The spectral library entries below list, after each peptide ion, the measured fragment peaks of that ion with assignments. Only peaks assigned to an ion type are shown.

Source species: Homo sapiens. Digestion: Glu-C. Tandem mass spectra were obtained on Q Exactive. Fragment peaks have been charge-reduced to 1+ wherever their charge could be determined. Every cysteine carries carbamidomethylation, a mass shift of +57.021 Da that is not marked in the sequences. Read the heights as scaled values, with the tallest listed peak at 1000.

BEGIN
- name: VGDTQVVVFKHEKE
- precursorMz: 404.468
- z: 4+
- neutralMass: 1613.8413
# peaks
120.081(233) imm. F
129.102(488) a2
130.050(78) y1-H2O
145.061(50) GD-CO internal
148.060(141) y1
157.097(80) b2
171.149(691) VV-CO internal
173.056(60) GD internal
189.087(74) DT-CO internal
199.071(39) DT-H2O internal
199.144(274) VV internal
212.103(51) TQ-H2O internal
217.082(112) DT internal
219.149(151) VF-CO internal
230.114(144) TQ internal
247.144(37) VF internal
256.093(100) GDT-H2O internal
267.109(213) HE internal
272.123(188) b3
274.103(89) GDT internal
276.155(156) y2
276.171(117) FK internal
329.182(43) TQV internal
335.681(61) y5^2
355.161(137) b4-H2O
373.171(233) b4
377.193(41) KHE-H2O internal
387.187(55) y3-H2O
395.201(134) KHE internal
483.220(77) b5-H2O
484.203(159) b5-NH3
501.231(245) b5
523.299(73) KHEK internal
542.258(524) y4
583.273(42) b6-NH3
600.298(48) b6
670.357(455) y5
799.406(48) y6-H2O
817.420(1000) y6
898.473(50) y7-H2O
916.489(925) y7
1015.556(441) y8
1114.626(110) y9
1225.662(159) y10-NH3
END
Posterior probability: 0.99

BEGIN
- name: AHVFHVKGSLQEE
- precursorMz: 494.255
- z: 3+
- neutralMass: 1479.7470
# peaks
102.055(319) imm. E
110.072(1000) imm. H
120.081(236) imm. F
130.050(297) y1-H2O
148.060(539) y1
181.108(119) a2
209.103(698) b2
259.092(436) y2-H2O
308.171(280) b3
384.203(138) HVF internal
592.297(157) b5
691.369(135) b6
963.513(77) b9
1048.607(358) a10
1076.599(122) b10
END
Posterior probability: 0.99

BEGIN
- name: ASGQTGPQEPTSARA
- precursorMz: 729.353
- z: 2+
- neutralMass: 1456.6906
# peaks
101.071(88) imm. Q
131.081(45) a2
141.066(22) b2-H2O
145.061(31) SG internal
159.076(183) b2
186.087(124) GQ internal
198.087(61) b3-H2O
212.103(47) QT-H2O internal
216.098(25) b3
226.118(70) PQ internal
230.113(33) QT internal
246.156(67) y2
269.124(31) GQT-H2O internal
273.119(128) SGQ internal
287.134(50) GQT internal
316.160(31) a4
317.193(47) y3
326.145(67) b4-H2O
327.129(25) b4-NH3
344.156(88) b4
355.158(100) PQE internal
374.166(33) SGQT internal
384.187(37) QTGP internal
404.225(72) y4
412.180(52) GPQE internal
427.193(76) b5-H2O
445.203(59) b5
484.214(42) b6-H2O
502.226(26) b6
505.272(31) y5
585.298(25) y6-NH3
602.325(1000) y6
731.367(235) y7
838.365(41) b9-H2O
842.400(31) y8-NH3
859.428(53) y8
939.456(59) y9-NH3
956.478(859) y9
1013.500(863) y10
1096.536(56) y11-H2O
1114.547(595) y11
1224.594(66) y12-H2O
1282.606(60) y13-NH3
END
Posterior probability: 0.99

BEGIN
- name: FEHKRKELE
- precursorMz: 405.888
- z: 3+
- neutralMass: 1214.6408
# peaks
84.045(158) imm. E-H2O
84.081(110) imm. K-NH3
86.097(151) imm. L/I
102.055(156) imm. E
110.072(203) imm. H
120.081(1000) imm. F
130.050(148) y1-H2O
148.060(292) y1
249.100(31) EH-H2O internal
249.123(150) a2
261.144(37) y2
267.109(30) EH internal
277.119(44) b2
414.177(16) b3
674.383(31) y5
802.479(83) y6
826.467(19) b6
921.527(157) y7-H2O
937.500(43) b7-H2O
939.538(392) y7
955.511(40) b7
1215.648(132) p
END
Posterior probability: 0.99

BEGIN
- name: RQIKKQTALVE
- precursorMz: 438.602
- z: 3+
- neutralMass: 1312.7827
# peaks
101.071(31) imm. Q
102.055(248) imm. E
130.050(240) y1-H2O
148.060(907) y1
247.129(75) y2
398.250(31) b3
468.792(26) b8-H2O^2
469.286(38) b8-NH3^2
575.363(33) b10-NH3^2
583.870(146) b10^2
883.545(81) b7
926.585(28) a8
954.584(206) b8
1039.673(332) a9
1049.653(103) b9-H2O
1067.668(1000) b9
END
Posterior probability: 0.99